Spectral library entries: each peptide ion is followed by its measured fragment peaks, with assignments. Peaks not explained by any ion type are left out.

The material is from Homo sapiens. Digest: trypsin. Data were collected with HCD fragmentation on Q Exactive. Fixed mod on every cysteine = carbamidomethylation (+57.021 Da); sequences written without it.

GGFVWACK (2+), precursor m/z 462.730
72.082[372] imm(V)
84.082[176] imm(K-NH3)
87.056[56] a2
120.082[999] imm(F)
129.104[275] y1-H2O
130.088[90] y1-NH3
133.045[31] imm(C(cam))
147.115[256] y1
159.096[54] imm(W)
262.120[232] b3
290.123[38] y2-NH3
307.148[235] y2
378.182[171] y3
564.265[333] y4
663.337[134] y5
Certainty: secure, 99%

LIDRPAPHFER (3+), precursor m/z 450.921
102.056[274] imm(E)
110.073[612] imm(H)
112.087[195] imm(R-NH3)
120.082[921] imm(F)
175.121[999] y1
199.182[265] a2
304.167[143] y2
333.705[96] b6++
337.186[105] y8+++
441.747[93] b8-H2O++
505.263[310] y8++
562.788[558] y9++
580.301[135] b10-NH3++
580.801[175] b10-NH3++ isotope
588.295[240] y4
619.336[583] y10++
666.405[333] b6
685.344[145] y5
853.432[171] y7
Certainty: secure, 99%